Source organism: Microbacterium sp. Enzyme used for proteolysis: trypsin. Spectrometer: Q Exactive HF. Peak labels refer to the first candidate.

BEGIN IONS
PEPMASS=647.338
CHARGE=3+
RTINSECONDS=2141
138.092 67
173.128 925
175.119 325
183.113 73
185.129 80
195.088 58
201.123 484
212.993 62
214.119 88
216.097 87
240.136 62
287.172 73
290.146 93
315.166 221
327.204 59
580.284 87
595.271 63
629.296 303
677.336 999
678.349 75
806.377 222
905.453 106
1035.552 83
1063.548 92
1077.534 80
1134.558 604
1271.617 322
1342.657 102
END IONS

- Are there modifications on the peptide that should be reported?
  No, none to report.

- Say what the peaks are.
  173.128 a2, 175.119 y1, 183.113 b2-H2O, 185.129 IA internal, 195.088 HG internal, 201.123 b2, 214.119 GGV internal, 216.097 TGG internal, 240.136 b3-H2O, 287.172 a4, 315.166 b4, 327.204 GGVI internal, 580.284 y5, 677.336 y6, 806.377 y7, 905.453 y8, 1035.552 b12, 1077.534 y10, 1134.558 y11, 1271.617 y12, 1342.657 y13

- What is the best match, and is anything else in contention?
  VTGGVIAAHGTAVEPGFNSR, probability 99%